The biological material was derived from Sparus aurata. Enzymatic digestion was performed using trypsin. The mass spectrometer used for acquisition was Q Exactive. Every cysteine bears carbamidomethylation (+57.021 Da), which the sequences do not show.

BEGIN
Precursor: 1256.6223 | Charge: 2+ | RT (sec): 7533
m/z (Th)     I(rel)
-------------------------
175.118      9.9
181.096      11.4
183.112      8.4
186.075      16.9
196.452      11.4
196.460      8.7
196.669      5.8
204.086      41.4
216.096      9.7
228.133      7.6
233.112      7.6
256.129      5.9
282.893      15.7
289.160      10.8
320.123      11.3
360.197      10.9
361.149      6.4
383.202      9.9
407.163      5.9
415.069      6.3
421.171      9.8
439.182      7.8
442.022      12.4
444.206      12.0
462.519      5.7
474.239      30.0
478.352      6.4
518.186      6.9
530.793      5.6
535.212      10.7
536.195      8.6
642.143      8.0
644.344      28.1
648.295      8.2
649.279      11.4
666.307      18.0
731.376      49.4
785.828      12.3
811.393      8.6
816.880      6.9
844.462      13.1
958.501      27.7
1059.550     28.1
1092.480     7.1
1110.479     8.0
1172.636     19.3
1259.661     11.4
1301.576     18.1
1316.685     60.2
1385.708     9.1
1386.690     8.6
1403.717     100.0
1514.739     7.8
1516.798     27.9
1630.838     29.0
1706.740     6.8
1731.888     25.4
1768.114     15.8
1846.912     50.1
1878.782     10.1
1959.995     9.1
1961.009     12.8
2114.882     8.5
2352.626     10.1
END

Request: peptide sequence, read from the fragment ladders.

The precursor has m/z 1256.6223 and charge 2+, which gives a neutral mass of 2511.230 Da.

y ladder as read from the C-terminus, with water plus a proton (19.018) as the base:
y1 175.118: +156.100 = R
y2 289.160: +114.042 = N
y3 360.197: +71.037 = A
y4 474.239: +114.042 = N
y6 644.344: +170.105 = a gap that could be A + V, or G + L/I
y7 731.376: +87.032 = S
y8 844.462: +113.086 = L/I
y9 958.501: +114.039 = N
y10 1059.550: +101.049 = T
y11 1172.636: +113.086 = L/I
y12 1259.661: +87.025 = S
y13 1316.685: +57.024 = G
y14 1403.717: +87.032 = S
y15 1516.798: +113.081 = L/I
y16 1630.838: +114.040 = N
y17 1731.888: +101.050 = T
y18 1846.912: +115.024 = D
y19 1959.995: +113.083 = L/I
Whole peptide (MH+) minus the last y ion: 552.24 = an unread stretch

b ladder as read from the N-terminus, with a proton (1.007) as the base:
b ion 439.182: +438.175 = an unread stretch
b ion 666.307: +227.125 = a gap that could be A + R, or L/I + N, or Q + V

Between the cleavages of b 439.182 and y 1959.995, by the precursor mass: 114.07 = N

So far the sequence reads [gap 438.175]NLDTNLSGSLTNLS[gap 170.105]NANR, with masses in place of the unread parts. L is written for L/I.

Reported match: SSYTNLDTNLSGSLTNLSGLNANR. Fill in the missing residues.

Gap 438.175 -> SSYT (438.175)
Gap 170.105 -> GL (170.106)
The peptide's calculated mass is 2511.220 Da.

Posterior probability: 99%
What each peak is:
y14	1403.717
y13	1316.685
y18	1846.912
y7	731.376
y4	474.239
y16	1630.838
y6	644.344
y10	1059.550
y15	1516.798
y9	958.501
y17	1731.888
y11	1172.636
b6	666.307
y8	844.462
y19 13C	1961.009
internal-TNLD	444.206
y12	1259.661
b6-NH3	649.279
b3-H2O	320.123
y3	360.197
y2	289.160
b5-H2O	535.212
y1	175.118
b4-H2O	421.171
internal-TN	216.096
y19	1959.995
y14-H2O	1385.708
b5-NH3	536.195
y14-NH3	1386.690
b6-H2O	648.295
b4	439.182
internal-NL	228.133
b10-NH3	1092.480